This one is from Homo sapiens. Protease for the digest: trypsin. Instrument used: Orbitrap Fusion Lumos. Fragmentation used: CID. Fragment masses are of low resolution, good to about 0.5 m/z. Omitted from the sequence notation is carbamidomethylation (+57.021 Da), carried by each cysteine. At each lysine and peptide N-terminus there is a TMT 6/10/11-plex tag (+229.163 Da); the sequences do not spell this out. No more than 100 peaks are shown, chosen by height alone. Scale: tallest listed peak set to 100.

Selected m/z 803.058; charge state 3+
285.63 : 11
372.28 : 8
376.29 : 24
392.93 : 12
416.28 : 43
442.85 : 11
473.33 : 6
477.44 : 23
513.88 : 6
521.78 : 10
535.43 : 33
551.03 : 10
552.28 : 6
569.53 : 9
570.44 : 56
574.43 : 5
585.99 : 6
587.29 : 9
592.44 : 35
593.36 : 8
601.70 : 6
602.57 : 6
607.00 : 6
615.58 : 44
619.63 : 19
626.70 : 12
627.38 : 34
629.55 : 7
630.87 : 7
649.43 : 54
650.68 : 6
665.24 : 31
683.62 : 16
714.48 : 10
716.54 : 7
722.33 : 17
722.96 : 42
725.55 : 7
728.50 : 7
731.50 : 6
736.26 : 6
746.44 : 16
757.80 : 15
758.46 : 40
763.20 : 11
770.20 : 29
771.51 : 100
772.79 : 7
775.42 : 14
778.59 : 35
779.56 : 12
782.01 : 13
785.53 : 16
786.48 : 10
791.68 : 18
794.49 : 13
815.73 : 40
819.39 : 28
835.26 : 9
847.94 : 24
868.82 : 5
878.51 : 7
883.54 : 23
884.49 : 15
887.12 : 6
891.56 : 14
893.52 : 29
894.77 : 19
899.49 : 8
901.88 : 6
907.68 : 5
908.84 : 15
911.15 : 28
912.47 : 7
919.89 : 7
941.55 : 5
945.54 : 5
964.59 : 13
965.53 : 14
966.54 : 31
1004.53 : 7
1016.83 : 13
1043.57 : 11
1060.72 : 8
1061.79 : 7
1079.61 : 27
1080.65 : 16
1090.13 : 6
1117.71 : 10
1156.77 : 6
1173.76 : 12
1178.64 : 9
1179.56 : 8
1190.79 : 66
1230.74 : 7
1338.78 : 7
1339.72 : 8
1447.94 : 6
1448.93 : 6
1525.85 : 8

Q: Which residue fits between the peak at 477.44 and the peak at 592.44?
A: The two peaks differ by 115.00; this matches aspartate (D), residue mass 115.03.

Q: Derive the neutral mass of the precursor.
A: The expression (m/z − 1.00728) × 3 evaluates to 2406.152 Da.

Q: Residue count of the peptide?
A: Residue count: 17.

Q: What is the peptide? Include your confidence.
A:
* MGHTGAVWCVDADWDTK 99%

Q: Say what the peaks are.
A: 376.29 y1, 477.44 y2, 592.44 y3, 778.59 y4, 893.52 y5, 964.59 y6, 1079.61 y7, 1178.64 y8, 1338.78 y9, 763.20 y10^2+, 847.94 y12^2+, 392.93 b6^2+, 883.54 b7, 535.43 b8^2+, 615.58 b9^2+, 665.24 b10^2+, 722.33 b11^2+, 757.80 b12^2+, 815.73 b13^2+, 908.84 b14^2+, 1016.83 b16^2+, 574.43 y3-H2O, 899.49 b14-H2O^2+, 593.36 y3 isotope, 779.56 y4 isotope, 884.49 b7 isotope, 1080.65 y7 isotope, 1179.56 y8 isotope

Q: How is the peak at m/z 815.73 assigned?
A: m/z: 815.73 | Ion: b13^2+ | Description: the first 13 residues (MGHTGAVWCVDAD), charge 2+

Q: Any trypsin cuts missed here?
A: Count: 0.